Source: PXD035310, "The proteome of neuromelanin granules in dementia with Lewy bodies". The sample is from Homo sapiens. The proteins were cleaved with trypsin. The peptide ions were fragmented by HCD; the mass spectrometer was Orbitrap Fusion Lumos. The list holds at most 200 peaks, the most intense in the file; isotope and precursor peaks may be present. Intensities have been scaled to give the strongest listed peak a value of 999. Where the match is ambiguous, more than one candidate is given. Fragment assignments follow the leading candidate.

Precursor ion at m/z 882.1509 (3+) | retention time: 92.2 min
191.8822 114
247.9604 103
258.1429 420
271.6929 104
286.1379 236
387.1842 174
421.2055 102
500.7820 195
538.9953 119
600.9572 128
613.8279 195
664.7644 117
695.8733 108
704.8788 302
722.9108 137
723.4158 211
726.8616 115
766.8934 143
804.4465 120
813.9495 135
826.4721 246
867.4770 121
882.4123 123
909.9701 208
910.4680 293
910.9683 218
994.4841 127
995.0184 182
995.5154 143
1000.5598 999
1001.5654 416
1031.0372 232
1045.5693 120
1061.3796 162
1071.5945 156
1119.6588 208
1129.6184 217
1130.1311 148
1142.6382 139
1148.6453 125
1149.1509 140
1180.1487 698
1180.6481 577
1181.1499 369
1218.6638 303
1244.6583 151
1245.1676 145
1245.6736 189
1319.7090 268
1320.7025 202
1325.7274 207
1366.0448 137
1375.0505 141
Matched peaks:
y7 804.45
y9 1000.56
y9²⁺ 500.78
y10 1071.59
y11 1218.66
y12 1319.71
y21²⁺ 1129.62
y22²⁺ 1180.15
y23²⁺ 1244.66
b2 286.14
b3 387.18
b7 826.47
b11²⁺ 613.83
b13-H2O²⁺ 704.88
a2 258.14
y9 isotope 1001.57
y22²⁺ isotope 1180.65
y22²⁺ 2nd isotope 1181.15
y23²⁺ isotope 1245.17
y23²⁺ 2nd isotope 1245.67
y12 isotope 1320.70
Assignment: [Carbamidomethyl]-VETGILRPGM[Oxidation]VVTFAPVNITTEVK
Reliability: 20%
Lower-ranked matches: [Carbamidomethyl]-VETGILRP[Oxidation]GMVVTFAPVNITTEVK - 15%; something unlisted - 65%
These differ only in where the modification sits.
Observed mass: 2643.431 Da